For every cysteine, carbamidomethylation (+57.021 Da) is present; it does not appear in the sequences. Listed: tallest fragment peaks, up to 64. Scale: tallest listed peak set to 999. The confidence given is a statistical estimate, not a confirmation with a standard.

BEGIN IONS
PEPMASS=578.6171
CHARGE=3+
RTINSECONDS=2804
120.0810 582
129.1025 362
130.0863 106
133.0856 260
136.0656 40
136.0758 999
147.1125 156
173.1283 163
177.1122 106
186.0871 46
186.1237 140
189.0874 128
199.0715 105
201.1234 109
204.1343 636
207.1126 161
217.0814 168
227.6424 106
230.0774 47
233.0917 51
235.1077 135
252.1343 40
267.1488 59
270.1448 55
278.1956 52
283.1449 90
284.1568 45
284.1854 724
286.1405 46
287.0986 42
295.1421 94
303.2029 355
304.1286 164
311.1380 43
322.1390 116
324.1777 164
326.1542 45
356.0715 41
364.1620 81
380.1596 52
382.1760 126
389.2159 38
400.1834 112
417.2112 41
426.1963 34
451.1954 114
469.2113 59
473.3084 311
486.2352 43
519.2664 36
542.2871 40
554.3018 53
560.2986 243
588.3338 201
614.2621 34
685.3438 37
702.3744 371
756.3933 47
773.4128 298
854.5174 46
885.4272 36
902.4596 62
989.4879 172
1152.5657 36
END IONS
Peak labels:
mz,ion
147.1125,y1
204.1343,y2
303.2029,y3
473.3084,y5
588.3338,y6
702.3744,y7
773.4128,y8
902.4596,y9
989.4879,y10
1152.5657,y11
201.1234,b2
129.1025,y1-H2O
130.0863,y1-NH3
186.1237,y2-H2O
685.3438,y7-NH3
756.3933,y8-NH3
885.4272,y9-NH3
270.1448,b3-H2O
417.2112,b4-H2O
173.1283,a2
186.0871,int(AN)
189.0874,int(SE-CO)
199.0715,int(SE-H2O)
207.1126,int(SF-CO)
217.0814,int(SE)
230.0774,int(ND)
235.1077,int(SF)
267.1488,int(FF-CO)
283.1449,int(FY-CO)
286.1405,int(DGL)
287.0986,int(NDG)
295.1421,int(FF)
304.1286,int(SSF-H2O)
311.1380,int(FY)
322.1390,int(SSF)
382.1760,int(SFF)
400.1834,int(NDGL)
469.2113,int(SSFF)
120.0810,imm. F
136.0758,imm. Y
ID: LSSFFYSEANDGLVGK - 0.99
Calculated monoisotopic mass: 1732.8308 Da
Precursor error: -0.8 ppm
Matched intensity: 74%
Bonds covered: 11 of 15
From protein: Lactonizing lipase (MXAN_5522, Q1D108)
Protein positions: 254-269
Precursor neutral mass: 1732.829 Da

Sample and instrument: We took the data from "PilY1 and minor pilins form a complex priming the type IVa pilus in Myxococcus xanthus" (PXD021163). Sampled organism(s): Myxococcus xanthus DK 1622. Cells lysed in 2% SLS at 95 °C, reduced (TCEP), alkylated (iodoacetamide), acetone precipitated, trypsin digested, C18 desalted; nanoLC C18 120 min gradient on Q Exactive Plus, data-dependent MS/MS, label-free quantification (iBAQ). The enzyme used for digestion was trypsin.